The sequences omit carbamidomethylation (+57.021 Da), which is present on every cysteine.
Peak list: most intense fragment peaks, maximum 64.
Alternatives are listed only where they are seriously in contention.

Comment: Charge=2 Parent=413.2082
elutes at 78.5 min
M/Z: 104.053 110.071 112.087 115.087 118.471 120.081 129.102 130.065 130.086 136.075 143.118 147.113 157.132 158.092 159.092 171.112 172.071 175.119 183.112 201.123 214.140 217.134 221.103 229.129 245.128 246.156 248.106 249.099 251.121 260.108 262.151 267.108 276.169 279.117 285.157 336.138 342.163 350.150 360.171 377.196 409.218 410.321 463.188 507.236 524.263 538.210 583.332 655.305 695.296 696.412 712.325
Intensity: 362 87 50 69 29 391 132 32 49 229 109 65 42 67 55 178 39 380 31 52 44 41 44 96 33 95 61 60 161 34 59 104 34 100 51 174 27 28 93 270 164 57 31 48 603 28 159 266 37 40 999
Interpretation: LGMFMAR
P(correct): 0.99
Not ruled out: none in contention
Modifications: none | Theoretical neutral mass: 824.4037 Da | Share of listed intensity explained: 69% | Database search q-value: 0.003 | Protein: Programmed cell death protein 4 (DPMN_027313, A0A9D4LV15) | Neutral mass: 824.402 Da
Annotated peaks:
104.053: immonium M
112.087: immonium R-17
120.081: immonium F
143.118: a(2)
158.092: y(1)-17
171.112: b(2)
175.119: y(1)
229.129: y(2)-17
246.156: y(2)
251.121: internal-MF-28
279.117: internal-MF
336.138: internal-GMF
350.150: internal-FMA
360.171: y(3)-17
377.196: y(3)
507.236: y(4)-17
524.263: y(4)
655.305: y(5)
695.296: y(6)-17
712.325: y(6)

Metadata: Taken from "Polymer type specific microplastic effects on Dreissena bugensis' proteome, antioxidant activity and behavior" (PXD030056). Organism(s): Dreissena rostriformis bugensis. Experimental condition: material: digestive gland. For digestion, trypsin was used. Spectrometer: Q Exactive HF-X.